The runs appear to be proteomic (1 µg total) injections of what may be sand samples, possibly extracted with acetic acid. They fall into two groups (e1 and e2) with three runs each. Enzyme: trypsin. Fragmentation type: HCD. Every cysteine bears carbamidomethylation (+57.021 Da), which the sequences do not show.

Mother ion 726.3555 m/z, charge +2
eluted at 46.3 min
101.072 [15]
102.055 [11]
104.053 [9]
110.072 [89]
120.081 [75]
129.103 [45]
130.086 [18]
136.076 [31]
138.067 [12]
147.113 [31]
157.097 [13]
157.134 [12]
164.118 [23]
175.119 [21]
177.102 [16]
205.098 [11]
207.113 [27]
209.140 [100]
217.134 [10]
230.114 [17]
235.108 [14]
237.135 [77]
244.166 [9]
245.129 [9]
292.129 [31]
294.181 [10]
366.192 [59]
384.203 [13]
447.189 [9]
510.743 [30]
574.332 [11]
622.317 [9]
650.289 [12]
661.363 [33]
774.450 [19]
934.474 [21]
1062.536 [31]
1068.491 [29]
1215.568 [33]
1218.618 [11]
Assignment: HVFPSFDQEAFK 90%
Calculated monoisotopic mass: 1450.6881 Da | Backbone bonds with an ion: 5 of 11 | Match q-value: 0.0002 | Measured neutral mass: 1450.696 Da | Residues whose order the peaks leave open: H1-V2, P4-D7, Q8-A10
Peaks accounted for:
101.07 → Q immonium
102.06 → E immonium
110.07 → H immonium
120.08 → F immonium
129.10 → y1-H2O
130.09 → y1-NH3
147.11 → y1
209.14 → a2
217.13 → internal-FP-CO
237.14 → b2
245.13 → internal-FP
294.18 → y2
366.19 → b3-H2O
384.20 → b3
447.19 → internal-PSFD
622.32 → y5
1068.49 → y9
1215.57 → y10
Probable co-eluting peptide: SFGVQCLSGTGALR (2+), giving y1 175.12, b2 235.11, b3 292.13, y6 574.33, y7 661.36, y8 774.45, y9 934.47, y10 1062.54, y12 1218.62